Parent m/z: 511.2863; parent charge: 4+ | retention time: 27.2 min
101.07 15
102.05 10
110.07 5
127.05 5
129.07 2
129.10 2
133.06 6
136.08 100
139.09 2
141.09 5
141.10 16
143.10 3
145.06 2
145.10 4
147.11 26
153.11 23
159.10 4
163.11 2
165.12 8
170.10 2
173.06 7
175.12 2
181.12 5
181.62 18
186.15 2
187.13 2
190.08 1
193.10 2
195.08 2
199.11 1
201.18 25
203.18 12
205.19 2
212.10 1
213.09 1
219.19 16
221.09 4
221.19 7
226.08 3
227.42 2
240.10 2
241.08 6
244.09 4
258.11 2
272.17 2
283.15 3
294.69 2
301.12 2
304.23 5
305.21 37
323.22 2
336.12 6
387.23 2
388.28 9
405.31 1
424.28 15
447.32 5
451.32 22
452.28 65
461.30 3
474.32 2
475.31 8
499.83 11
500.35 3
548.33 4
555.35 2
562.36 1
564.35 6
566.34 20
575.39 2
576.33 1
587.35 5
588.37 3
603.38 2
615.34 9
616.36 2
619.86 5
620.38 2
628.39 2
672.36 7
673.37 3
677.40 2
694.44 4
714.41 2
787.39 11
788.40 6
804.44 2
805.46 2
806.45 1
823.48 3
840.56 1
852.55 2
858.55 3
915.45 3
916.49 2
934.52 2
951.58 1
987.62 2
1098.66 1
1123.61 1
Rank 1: (itraq8)-FYGDQEK(itraq8)DK(itraq8), confident, 99%
Modified residues: an iTRAQ 8-plex tag on the N-terminus, an iTRAQ 8-plex tag on K7 and an iTRAQ 8-plex tag on K9; Chemical formula: C71[13C]21H144N21[15N]3O27; Calculated mass: 2041.1248 Da; Share of listed intensity explained: 54%; Neutral mass: 2041.116 Da; Order taken from the database: none
Fragment annotation: 451.32 [y1] | 566.34 [y2] | 499.83 [y3(2+)] | 564.35 [y4(2+)] | 714.41 [y7(2+)] | 452.28 [b1] | 615.34 [b2] | 672.36 [b3] | 787.39 [b4] | 915.45 [b5] | 548.33 [y2-H2O] | 555.35 [y4-H2O(2+)] | 619.86 [y5-NH3(2+)] | 424.28 [a1] | 587.35 [a2] | 145.06 [int(GD-CO)] | 173.06 [int(GD)] | 193.10 [int(YG-CO)] | 221.09 [int(YG)] | 244.09 [int(DQ)] | 258.11 [int(QE)] | 301.12 [int(GDQ)] | 336.12 [int(YGD)] | 101.07 [immonium Q] | 102.05 [immonium E] | 136.08 [immonium Y] | 305.21 [whole tag]

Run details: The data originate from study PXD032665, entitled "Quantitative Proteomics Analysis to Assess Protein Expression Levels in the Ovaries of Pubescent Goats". Species sampled: Capra hircus. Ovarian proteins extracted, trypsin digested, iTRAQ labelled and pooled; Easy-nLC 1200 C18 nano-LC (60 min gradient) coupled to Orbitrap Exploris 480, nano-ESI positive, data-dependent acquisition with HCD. The sample: strain: Anhui white goat; material: ovary; itraq mix: prepubertal and pubertal ovaries. Digestion enzyme: trypsin.